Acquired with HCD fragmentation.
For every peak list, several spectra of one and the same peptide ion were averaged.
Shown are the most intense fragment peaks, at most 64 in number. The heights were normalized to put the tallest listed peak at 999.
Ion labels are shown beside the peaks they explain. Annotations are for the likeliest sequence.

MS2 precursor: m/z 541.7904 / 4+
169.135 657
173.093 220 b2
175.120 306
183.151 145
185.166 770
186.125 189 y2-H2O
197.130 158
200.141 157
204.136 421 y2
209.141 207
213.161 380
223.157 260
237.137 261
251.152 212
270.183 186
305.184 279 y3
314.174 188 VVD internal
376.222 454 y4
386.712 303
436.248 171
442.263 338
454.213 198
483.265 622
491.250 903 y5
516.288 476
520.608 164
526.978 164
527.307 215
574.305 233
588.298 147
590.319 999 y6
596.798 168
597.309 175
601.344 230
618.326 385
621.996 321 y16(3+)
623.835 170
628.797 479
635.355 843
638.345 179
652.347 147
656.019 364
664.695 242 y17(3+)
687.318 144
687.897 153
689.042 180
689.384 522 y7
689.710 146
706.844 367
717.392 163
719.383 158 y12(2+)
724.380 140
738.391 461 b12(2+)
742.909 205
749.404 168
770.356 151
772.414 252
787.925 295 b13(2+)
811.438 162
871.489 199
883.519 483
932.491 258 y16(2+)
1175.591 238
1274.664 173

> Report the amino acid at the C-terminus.
Residue: lysine (K).

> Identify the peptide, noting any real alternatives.
TAKPETVKRDWYVVDATGK, near certain, 99%

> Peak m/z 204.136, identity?
The identity of the m/z 204.136 peak is y2: the last 2 residues (GK), charge 1+.

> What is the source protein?
Large ribosomal subunit protein uL13 (rplM, P0AA10), residues 5 to 23.

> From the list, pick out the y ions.
y2, y3, y4, y5, y6, y7, y12, y16 and y17.